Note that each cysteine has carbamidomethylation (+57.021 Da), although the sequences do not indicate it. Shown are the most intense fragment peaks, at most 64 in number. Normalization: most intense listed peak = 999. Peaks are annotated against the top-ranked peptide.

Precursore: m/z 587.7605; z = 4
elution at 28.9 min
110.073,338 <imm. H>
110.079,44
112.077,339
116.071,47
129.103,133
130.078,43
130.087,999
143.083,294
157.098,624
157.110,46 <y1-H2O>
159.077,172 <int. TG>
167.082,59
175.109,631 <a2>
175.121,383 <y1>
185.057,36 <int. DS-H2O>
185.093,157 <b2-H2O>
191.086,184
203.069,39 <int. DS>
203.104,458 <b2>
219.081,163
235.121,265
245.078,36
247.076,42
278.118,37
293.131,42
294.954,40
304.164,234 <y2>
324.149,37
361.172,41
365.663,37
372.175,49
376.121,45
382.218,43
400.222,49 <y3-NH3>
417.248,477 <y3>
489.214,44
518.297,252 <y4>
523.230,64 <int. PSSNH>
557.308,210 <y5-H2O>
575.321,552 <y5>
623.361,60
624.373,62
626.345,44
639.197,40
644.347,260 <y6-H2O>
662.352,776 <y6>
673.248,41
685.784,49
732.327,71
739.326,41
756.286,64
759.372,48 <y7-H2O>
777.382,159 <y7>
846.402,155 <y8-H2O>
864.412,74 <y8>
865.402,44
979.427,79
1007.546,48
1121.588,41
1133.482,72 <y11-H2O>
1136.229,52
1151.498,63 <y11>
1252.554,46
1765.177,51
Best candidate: TTPSSNHSFHTGN[Deamidated]DSDSGTLER, 0.90 / TTPSSN[Deamidated]HSFHTGNDSDSGTLER, 0.05
Too few site-determining ions to place the modification firmly.
Mods: deamidation on N13
Formula: C94H142N30O41
Calculated mass: 2346.9949 Da
Precursor error: +7.7 ppm
Explained intensity: 56%
Cleavages seen: 10 of 21
Protein match: Rho GTPase-activating protein 17 (ARHGAP17, Q68EM7)
Protein's organism: Homo sapiens
Residues the ladder does not order: P3-T11, G12-D14

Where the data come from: Organism(s): Homo sapiens. How were the ions fragmented? By HCD.